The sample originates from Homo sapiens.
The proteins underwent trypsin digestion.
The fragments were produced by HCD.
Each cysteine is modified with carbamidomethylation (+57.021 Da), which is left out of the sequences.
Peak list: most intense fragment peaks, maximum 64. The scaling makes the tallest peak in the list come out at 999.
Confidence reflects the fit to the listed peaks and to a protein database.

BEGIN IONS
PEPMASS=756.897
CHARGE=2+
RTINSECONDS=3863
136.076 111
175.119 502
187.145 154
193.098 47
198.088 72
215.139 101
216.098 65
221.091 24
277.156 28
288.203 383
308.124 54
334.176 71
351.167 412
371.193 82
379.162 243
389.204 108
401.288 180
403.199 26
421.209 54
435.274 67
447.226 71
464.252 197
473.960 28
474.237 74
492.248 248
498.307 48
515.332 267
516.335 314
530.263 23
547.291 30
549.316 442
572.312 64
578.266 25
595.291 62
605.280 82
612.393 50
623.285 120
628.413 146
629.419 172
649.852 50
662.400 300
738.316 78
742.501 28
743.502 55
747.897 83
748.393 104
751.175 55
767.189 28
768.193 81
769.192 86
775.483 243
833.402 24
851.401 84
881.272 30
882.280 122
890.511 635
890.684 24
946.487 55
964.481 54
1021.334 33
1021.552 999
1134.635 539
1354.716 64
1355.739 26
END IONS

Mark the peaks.
m/z 175.12: y1
m/z 288.20: y2
m/z 435.27: y3
m/z 549.32: y4
m/z 662.40: y5
m/z 775.48: y6
m/z 890.51: y7
m/z 1021.55: y8
m/z 1134.64: y9
m/z 1354.72: y11
m/z 216.10: b3
m/z 379.16: b4
m/z 492.25: b5
m/z 623.29: b6
m/z 738.32: b7
m/z 851.40: b8
m/z 964.48: b9
m/z 198.09: b3-H2O
m/z 474.24: b5-H2O
m/z 605.28: b6-H2O
m/z 351.17: a4
m/z 464.25: a5
m/z 595.29: a6
m/z 747.90: parent-H2O(2+)
m/z 193.10: GY-CO internal
m/z 221.09: GY internal
m/z 277.16: YL internal
m/z 308.12: SGY internal
m/z 334.18: GYL internal
m/z 421.21: SGYL internal
m/z 136.08: immonium Y
m/z 748.39: parent-H2O(2+) M+1

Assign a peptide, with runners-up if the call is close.
ASGYLMDLINFLR (confidence 99%)

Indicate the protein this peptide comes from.
Exocyst complex component 6 (EXOC6, Q8TAG9), residues 629 to 641.

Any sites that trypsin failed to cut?
There are none.